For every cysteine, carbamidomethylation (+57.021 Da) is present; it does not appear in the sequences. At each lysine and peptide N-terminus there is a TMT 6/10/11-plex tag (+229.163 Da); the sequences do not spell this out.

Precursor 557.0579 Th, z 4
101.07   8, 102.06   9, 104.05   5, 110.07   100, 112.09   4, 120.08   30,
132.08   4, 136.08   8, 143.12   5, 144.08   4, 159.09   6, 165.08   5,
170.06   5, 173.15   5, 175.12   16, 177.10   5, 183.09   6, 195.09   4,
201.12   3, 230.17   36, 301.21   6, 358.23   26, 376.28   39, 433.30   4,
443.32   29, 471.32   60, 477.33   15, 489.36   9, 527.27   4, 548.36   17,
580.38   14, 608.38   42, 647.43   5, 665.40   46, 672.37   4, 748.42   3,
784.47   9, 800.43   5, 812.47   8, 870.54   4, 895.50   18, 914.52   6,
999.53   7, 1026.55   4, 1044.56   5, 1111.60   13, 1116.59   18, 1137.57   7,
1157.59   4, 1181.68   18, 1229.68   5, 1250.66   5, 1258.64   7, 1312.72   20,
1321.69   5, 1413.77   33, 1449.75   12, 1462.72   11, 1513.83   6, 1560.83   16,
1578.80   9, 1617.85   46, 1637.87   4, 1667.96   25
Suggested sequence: unknown
Measured neutral mass: 2224.202 Da

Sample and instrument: Material from Cupriavidus necator H16 was analysed. Cells lysed in urea or heated over a 30–100 °C gradient then lysed; tryptic digestion, TMT-10plex labelling for thermal profiling; nano-LC C18, 300 min gradient; Q Exactive positive mode, top-12 DDA HCD; MaxQuant search. Recorded for this sample: strain: H16; material: cells. The protease used was trypsin. Instrument for these spectra: Q Exactive. Processing: isotope clusters collapsed and converted to charge 1; other peaks left as measured.